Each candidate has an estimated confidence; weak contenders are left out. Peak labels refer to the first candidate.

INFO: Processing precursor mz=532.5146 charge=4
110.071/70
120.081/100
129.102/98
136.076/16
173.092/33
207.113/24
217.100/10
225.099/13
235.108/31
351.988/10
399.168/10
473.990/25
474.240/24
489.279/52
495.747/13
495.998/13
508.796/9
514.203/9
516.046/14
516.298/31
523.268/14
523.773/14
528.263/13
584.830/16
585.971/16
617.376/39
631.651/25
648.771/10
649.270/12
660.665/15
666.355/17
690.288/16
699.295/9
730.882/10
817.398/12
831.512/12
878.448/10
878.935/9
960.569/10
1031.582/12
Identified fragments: y4 (489.279) | y5 (617.376) | y7 (831.512) | y9 (1031.582) | y9(2+) (516.298) | y10(2+) (584.830) | y11(2+) (666.355) | y12(2+) (730.882) | y15(2+) (878.448) | y15(3+) (585.971) | y16(3+) (631.651) | y16(4+) (473.990) | y17(3+) (660.665) | y17(4+) (495.747) | b2 (235.108) | b11(2+) (648.771) | b12(2+) (699.295) | b2-18 (217.100) | b12-18(2+) (690.288) | a2 (207.113) | parent-17(4+) (528.263) | internal SH (225.099) | immonium H (110.071) | immonium F (120.081) | immonium Y (136.076) | y16(4+) 13C (474.240) | y17(4+) 13C (495.998) | b11(2+) 13C (649.270)
Putative IDs:
1) FSHGTHEYHAETIKNVRT [99%]
Elemental formula: C93H139N29O29 | Monoisotopic mass: 2126.0293 Da | Precursor error: -0.0 ppm | Explained intensity: 73% | Protein: Pyruvate kinase PKM (PKM, P14618) | Location: 76-93 | Protein's organism: Homo sapiens | Observed mass: 2126.029 Da | Order not fixed by the main ion series: G4-H6, A10-E11, N15-T18

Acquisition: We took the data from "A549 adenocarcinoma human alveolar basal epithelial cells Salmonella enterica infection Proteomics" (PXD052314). Species listed for the study: Escherichia coli and Homo sapiens. Experimental condition: strain: A549; material: cells. There was no protease digestion in this experiment. The fragmentation method was HCD, and the measurements were made on Orbitrap Exploris 480.